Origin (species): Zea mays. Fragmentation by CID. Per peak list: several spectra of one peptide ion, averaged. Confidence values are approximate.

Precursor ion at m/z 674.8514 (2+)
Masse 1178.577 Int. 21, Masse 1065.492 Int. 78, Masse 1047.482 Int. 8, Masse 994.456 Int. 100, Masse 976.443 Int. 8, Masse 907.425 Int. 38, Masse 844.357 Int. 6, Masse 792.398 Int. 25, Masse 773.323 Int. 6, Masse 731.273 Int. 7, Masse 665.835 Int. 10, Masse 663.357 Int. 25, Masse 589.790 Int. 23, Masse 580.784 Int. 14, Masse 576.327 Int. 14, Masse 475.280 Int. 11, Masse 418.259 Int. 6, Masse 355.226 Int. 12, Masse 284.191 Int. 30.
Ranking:
* GILASDESTGTIGK | 99%
Chemical formula: C56H97N15O23; Share of listed intensity explained: 96%
Peak identities: {"b3": 284.191, "b4": 355.226, "y4": 418.259, "y5": 475.280, "y6": 576.327, "y12-H2O++": 580.784, "y12++": 589.790, "y7": 663.357, "parent-H2O++": 665.835, "y8": 792.398, "y9": 907.425, "y10-H2O": 976.443, "y10": 994.456, "y11-H2O": 1047.482, "y11": 1065.492, "y12": 1178.577}